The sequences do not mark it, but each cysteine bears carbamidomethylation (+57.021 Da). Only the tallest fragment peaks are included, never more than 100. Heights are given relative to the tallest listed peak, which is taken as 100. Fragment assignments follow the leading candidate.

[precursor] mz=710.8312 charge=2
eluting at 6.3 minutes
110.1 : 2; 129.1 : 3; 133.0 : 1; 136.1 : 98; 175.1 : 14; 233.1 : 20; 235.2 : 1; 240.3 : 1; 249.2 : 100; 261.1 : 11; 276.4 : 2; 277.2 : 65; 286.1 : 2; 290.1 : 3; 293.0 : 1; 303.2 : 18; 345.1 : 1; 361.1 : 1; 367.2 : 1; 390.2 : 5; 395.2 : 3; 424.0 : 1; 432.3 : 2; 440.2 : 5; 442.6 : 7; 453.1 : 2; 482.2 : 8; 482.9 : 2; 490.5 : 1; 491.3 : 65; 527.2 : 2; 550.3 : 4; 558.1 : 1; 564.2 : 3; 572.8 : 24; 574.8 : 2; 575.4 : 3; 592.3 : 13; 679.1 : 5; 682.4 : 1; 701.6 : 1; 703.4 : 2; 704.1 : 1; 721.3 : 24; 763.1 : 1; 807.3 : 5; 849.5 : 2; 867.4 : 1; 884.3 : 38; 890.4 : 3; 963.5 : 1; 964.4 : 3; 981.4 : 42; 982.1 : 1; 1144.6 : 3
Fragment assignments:
y1 175.1
y2 303.2
y3 432.3
y4 592.3
y5 721.3
y6 884.3
y6²⁺ 442.6
y7 981.4
y7²⁺ 491.3
y8 1144.6
y8²⁺ 572.8
b2 277.2
b3 440.2
y4-NH3 575.4
y5-H2O 703.4
y7-NH3 964.4
y7-H2O²⁺ 482.2
a2 249.2
Candidate: YLYPYECEKR
Confidence in the match: almost certain, 99%
Elemental formula: C65H93N15O19S | Calculated monoisotopic mass: 1419.6493 Da | Error: -1.0 ppm | Precursor neutral mass: 1419.648 Da | Residues whose order the peaks leave open: Y1-L2

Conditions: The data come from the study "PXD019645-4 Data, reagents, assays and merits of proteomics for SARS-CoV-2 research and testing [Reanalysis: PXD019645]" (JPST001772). Spectral libraries for DIA and PRM assays of viral proteins were also generated. Proteins were digested with trypsin. Mass spectrometer used: Orbitrap Fusion Lumos. Fragment masses are of low resolution, good to about 0.5 m/z.